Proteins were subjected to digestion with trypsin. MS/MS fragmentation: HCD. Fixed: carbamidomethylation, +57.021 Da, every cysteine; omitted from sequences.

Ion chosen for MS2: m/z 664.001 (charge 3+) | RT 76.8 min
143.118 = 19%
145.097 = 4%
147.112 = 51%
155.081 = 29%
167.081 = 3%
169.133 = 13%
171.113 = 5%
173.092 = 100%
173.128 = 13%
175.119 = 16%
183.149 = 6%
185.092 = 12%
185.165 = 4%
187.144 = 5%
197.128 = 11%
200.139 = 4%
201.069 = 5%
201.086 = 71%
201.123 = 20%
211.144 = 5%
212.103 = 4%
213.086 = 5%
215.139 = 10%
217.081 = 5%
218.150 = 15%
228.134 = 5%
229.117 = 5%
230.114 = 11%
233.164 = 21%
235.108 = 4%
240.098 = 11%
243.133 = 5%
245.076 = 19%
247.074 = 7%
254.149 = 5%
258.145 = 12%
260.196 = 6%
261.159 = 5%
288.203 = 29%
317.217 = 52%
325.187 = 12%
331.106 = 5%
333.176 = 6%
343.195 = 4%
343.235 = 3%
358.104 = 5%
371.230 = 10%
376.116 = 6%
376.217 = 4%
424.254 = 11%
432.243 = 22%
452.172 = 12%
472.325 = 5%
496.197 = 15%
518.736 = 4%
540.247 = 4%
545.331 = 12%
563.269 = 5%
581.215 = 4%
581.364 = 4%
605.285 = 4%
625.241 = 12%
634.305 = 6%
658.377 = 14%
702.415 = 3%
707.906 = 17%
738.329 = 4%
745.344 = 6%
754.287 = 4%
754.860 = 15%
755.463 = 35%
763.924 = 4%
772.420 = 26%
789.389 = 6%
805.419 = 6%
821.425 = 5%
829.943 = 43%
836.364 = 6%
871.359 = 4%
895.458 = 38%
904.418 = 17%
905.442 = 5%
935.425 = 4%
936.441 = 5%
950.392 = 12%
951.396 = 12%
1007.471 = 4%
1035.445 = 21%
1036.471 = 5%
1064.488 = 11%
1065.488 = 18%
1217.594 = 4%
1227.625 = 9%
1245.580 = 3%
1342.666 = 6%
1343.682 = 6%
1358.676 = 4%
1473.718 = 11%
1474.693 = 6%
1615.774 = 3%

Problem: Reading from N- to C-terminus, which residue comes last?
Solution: K = lysine.

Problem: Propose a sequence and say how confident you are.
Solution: AEMDEVERFQPLLDGLK [99%]

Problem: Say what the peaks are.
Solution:
143.118  internal GL-CO
147.112  y1
171.113  internal GL
173.092  a2
183.149  internal PL-CO
201.086  b2
201.123  internal EV-CO
211.144  internal PL
217.081  internal DE-CO
229.117  internal EV
245.076  internal DE
247.074  internal MD
260.196  y2
317.217  y3
358.104  internal EMD-H2O
376.116  internal EMD
432.243  y4
545.331  y5
658.377  y11(2+)
707.906  y12(2+)
755.463  y7
772.420  y13(2+)
821.425  y14-NH3(2+)
829.943  y14(2+)
895.458  y15(2+)

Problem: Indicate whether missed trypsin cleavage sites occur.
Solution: The chain stayed uncut after R8, which makes 1.

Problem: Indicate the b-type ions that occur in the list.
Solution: b2.

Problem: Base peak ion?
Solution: The ion observed at m/z 173.092 is a2. It represents the first 2 residues (AE), charge 1+, minus CO.